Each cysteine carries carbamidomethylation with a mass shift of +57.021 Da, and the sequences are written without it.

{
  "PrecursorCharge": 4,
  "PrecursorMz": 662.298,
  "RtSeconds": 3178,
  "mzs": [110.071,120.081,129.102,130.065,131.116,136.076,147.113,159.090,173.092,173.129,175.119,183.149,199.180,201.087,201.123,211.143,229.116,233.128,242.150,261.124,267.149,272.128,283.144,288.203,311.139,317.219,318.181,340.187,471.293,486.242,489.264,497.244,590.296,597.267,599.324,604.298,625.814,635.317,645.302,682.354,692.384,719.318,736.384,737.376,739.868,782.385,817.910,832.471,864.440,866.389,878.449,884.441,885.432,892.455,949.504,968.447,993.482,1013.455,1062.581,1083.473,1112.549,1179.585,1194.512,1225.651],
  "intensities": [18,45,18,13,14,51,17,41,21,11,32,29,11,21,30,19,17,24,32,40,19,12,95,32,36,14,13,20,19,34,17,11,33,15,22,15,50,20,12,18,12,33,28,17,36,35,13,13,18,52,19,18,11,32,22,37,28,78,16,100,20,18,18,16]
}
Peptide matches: {"AEM(+15.99)DMMTWGVDLASVEQHISSHR": 0.35, "AEMDMM(+15.99)TWGVDLASVEQHISSHR": 0.35, "AEMDM(+15.99)MTWGVDLASVEQHISSHR": 0.30}
Localization is not certain.
From protein: Desmoplakin (DSP, E1BKT9)
Measured neutral mass: 2645.163 Da
Matched peaks under the best match: 110.07: imm H, 159.09: imm W, 173.09: a2, 175.12: y1, 201.09: b2, 486.24: y4, 497.24: y8^2, 590.30: y10^2, 599.32: y5, 625.81: y11^2, 682.35: y12^2, 736.38: y6, 739.87: y13^2, 817.91: y15^2, 864.44: y7, 993.48: y8, 1179.59: y10

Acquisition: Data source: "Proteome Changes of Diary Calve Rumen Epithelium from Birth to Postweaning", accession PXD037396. The analysed material came from Bos taurus. Conditions of this sample: strain: Holstein; material: rumen epithelium. Protease for the digest: trypsin. Fragmentation: HCD; instrument: Q Exactive HF.